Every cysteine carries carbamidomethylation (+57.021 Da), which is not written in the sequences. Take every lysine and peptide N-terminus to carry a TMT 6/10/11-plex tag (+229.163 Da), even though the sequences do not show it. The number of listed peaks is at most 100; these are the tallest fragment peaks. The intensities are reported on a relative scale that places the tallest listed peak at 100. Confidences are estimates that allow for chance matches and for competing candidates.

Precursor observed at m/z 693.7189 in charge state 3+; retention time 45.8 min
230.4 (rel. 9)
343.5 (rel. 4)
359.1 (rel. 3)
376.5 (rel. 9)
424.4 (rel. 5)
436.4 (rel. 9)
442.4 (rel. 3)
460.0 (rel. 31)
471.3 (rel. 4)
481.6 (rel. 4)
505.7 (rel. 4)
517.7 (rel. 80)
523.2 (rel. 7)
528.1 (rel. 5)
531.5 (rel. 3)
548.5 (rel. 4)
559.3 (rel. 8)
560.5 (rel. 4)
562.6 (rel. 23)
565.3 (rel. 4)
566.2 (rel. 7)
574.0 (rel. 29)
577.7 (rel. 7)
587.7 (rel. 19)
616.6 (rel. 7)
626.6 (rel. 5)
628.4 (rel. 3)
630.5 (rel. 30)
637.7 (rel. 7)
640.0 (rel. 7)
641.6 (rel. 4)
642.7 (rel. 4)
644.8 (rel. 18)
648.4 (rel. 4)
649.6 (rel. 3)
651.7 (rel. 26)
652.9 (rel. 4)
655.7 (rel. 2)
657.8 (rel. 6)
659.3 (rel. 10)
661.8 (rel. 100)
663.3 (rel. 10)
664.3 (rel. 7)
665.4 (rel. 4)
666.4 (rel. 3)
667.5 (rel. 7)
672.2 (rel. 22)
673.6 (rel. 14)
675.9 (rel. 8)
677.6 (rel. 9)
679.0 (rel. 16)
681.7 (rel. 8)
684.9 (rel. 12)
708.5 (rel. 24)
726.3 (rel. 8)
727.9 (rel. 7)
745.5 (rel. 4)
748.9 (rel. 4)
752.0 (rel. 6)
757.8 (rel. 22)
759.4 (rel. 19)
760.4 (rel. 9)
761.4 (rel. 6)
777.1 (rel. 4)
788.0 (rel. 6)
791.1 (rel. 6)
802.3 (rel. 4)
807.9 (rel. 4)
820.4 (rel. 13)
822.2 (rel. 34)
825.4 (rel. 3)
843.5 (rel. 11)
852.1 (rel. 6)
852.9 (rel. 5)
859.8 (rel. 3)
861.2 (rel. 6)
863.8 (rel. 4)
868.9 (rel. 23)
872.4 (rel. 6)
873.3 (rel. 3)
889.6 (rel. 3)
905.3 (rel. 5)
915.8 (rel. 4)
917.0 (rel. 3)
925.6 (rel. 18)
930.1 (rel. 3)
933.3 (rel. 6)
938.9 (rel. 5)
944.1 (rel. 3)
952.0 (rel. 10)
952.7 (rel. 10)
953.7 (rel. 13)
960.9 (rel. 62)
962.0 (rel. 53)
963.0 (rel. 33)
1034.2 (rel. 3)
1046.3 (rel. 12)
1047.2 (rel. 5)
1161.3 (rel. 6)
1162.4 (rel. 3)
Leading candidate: EKSDDILEEGEK
P(correct): 99%
Mods: only the fixed ones; Chemical formula: C81[13C]12H154N17[15N]3O32; Calculated mass: 2078.1352 Da; Mass error: -0.1 ppm; Intensity explained: 19%; Backbone bonds with an ion: 6 of 11; From protein: tRNA (guanine(27)-N(2))-dimethyltransferase (TRMT1L, Q7Z2T5); Location: 335-346; Measured neutral mass: 2078.135 Da; Order not shown by the fragments: E1-D4, G10-E11
What each peak is: y(1) = 376.5, b(4)^2 = 460.0, b(5)^2 = 517.7, b(6)^2 = 574.0, b(7)^2 = 630.5, b(9)^2 = 759.4, y(5) = 820.4, b(11)-H2O^2 = 843.5

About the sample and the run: Sample source (organism): Homo sapiens. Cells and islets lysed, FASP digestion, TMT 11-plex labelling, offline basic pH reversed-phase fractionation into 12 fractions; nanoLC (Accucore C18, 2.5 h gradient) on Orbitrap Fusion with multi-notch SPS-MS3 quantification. Sample details: run type: fraction series; material: hiPSC-derived pancreatic endocrine cells and adult pancreatic islets (mixed in TMT pool); extract: basic pH reversed-phase peptide fraction. Enzymatic digestion was performed using trypsin. The fragmentation method was CID, and the measurements were made on Orbitrap Fusion. Expect fragment mass errors of up to 0.5 m/z.